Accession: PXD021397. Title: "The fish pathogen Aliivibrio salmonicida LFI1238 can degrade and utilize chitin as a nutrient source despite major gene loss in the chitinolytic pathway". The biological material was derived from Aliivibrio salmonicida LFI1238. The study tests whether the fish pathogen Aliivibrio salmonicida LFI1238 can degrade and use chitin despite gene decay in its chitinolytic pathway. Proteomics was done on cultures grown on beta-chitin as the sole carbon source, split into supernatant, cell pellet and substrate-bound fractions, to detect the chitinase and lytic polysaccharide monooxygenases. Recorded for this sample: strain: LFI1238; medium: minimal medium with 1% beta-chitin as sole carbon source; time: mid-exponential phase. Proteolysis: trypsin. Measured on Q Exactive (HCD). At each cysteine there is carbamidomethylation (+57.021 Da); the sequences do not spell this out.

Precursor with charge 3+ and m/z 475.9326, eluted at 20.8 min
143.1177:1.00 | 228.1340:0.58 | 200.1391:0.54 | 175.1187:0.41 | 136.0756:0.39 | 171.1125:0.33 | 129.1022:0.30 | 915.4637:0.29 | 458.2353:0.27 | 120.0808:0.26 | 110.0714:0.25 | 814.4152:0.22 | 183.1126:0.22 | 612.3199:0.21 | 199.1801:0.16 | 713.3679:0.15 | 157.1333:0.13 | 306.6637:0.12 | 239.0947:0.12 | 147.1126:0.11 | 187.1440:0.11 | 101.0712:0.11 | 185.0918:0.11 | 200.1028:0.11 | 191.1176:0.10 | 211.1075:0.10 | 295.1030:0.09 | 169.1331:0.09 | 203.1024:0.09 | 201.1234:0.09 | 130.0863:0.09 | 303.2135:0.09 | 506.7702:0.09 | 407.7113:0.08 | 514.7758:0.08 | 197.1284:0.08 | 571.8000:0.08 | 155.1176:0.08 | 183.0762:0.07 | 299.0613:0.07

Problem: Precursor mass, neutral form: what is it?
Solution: The calculation (m/z − 1.00728) × 3 returns 1424.776 Da.

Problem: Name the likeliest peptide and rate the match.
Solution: GLLNITTTHTQAR
Estimated confidence: 0.99

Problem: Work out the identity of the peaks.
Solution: {"101.0712": "imm Q", "110.0714": "imm H", "143.1177": "a2", "171.1125": "b2", "175.1187": "y1", "185.0918": "internal TT-H2O", "200.1028": "internal QA", "200.1391": "internal LN-CO", "203.1024": "internal TT", "228.1340": "internal LN", "306.6637": "y5 2+", "407.7113": "y7 2+", "458.2353": "y8 2+", "514.7758": "y9 2+", "571.8000": "y10 2+", "612.3199": "y5", "713.3679": "y6", "814.4152": "y7", "915.4637": "y8"}

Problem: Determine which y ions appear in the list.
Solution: y1, y5, y6, y7, y8, y9 and y10.